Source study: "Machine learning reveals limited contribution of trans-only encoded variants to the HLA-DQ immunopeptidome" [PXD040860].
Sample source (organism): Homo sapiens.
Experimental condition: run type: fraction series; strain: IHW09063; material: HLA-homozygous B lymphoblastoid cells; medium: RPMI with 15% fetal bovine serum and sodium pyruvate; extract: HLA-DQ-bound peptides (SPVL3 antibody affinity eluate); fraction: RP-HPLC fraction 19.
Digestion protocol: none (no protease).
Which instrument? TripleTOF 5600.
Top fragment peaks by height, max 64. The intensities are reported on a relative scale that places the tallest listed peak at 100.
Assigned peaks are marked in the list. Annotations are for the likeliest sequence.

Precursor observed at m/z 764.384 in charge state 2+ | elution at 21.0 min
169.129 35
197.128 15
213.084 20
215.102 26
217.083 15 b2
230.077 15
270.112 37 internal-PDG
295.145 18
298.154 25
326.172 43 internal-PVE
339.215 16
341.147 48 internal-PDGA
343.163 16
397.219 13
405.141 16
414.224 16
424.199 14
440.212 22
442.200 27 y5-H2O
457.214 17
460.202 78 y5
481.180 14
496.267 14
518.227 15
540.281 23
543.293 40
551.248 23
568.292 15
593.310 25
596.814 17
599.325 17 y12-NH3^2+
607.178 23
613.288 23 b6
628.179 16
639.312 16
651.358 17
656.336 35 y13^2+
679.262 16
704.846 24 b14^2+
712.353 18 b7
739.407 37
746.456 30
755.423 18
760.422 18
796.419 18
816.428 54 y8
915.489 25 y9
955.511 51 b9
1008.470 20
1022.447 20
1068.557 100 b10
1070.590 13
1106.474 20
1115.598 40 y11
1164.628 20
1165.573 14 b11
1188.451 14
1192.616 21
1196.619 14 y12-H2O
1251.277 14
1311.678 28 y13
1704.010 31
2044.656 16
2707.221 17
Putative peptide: TDPVEAVKDIPDGAT - 0.99
Theoretical neutral mass: 1526.7464 Da | Explained intensity: 44% | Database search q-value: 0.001 | Protein match: Succinyl-CoA:3-ketoacid coenzyme A transferase 1, mitochondrial (OXCT1, P55809) | Taxon: Homo sapiens | Measured neutral mass: 1526.753 Da